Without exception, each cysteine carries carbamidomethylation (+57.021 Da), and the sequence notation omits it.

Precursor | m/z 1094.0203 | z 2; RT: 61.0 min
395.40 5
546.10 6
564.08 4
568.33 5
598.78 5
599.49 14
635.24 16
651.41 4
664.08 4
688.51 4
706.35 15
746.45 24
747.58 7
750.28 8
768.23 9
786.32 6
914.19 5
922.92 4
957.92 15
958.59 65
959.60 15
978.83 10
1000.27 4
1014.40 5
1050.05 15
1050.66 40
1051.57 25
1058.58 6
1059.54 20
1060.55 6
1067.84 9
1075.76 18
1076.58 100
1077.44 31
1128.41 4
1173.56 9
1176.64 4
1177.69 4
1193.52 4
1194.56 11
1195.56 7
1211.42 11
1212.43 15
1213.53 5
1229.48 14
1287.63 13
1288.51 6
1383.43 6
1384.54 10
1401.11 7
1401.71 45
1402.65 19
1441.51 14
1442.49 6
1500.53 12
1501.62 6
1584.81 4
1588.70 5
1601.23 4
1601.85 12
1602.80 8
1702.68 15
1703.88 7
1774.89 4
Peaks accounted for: 395.40 y4+, 568.33 b7-H2O+, 599.49 y6+, 746.45 y7+, 747.58 y7+ isotope, 768.23 b9-H2O+, 786.32 b9+, 922.92 y18++, 958.59 y9+, 959.60 y9+ isotope, 1014.40 b11+, 1059.54 y10+, 1060.55 y10+ isotope, 1128.41 b12+, 1173.56 y11+, 1211.42 b13-H2O+, 1212.43 b13-NH3+, 1213.53 b13-NH3+ isotope, 1229.48 b13+, 1287.63 y12+, 1288.51 y12+ isotope, 1384.54 y13-NH3+, 1401.71 y13+, 1402.65 y13+ isotope, 1441.51 b15+, 1442.49 b15+ isotope, 1500.53 y14+, 1501.62 y14+ isotope, 1584.81 y15-NH3+, 1588.70 b16+, 1601.85 y15+, 1602.80 y15+ isotope, 1702.68 y16+, 1703.88 y16+ isotope, 1774.89 b18-H2O+
Top candidate: IGGDAATTVNNNTPDFGFGGQK[+6.0201], near certain, 99%
Share of listed intensity explained: 52% | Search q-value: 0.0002 | Neutral mass: 2186.026 Da

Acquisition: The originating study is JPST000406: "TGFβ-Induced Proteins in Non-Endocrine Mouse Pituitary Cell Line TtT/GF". Sample from Mus musculus. Digested with trypsin. Acquisition was done on LTQ Orbitrap. Fragment masses are of low resolution, good to about 0.5 m/z.